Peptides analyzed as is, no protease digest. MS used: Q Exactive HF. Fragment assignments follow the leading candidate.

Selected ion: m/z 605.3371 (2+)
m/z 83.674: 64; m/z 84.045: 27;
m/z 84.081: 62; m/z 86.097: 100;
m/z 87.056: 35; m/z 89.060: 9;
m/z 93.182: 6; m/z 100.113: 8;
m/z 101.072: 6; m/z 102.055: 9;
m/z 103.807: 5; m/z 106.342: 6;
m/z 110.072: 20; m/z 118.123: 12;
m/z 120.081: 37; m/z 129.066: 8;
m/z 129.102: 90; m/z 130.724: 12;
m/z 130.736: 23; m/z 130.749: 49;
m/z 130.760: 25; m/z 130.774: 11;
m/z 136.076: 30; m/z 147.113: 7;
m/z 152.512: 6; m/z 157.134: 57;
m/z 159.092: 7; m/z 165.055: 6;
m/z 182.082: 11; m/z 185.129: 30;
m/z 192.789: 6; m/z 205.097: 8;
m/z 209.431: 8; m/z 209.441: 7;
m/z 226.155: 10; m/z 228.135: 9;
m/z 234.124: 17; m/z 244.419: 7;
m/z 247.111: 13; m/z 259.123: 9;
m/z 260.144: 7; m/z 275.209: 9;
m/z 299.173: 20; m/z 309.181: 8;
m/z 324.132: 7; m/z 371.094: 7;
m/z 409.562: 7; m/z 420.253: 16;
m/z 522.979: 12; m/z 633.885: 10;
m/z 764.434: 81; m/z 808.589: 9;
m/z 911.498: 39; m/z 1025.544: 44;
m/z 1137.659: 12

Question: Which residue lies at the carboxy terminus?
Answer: K = lysine.

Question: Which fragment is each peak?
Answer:
147.11,y1
275.21,y2
764.43,y7
911.50,y8
1025.54,y9
185.13,b2
299.17,b3
129.10,y1-H2O
157.13,a2
84.08,imm. K-NH3
86.10,imm. L/I
87.06,imm. N
120.08,imm. F

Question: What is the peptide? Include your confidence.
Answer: ALNFGSTLMKK [near certain, 99%]

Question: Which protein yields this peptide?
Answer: Zinc transporter ZIP11 (SLC39A11, Q8N1S5), residues 113 to 123.

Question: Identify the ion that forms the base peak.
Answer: At m/z 86.097 the ion is imm. L/I, which denotes the immonium ion of leucine or isoleucine.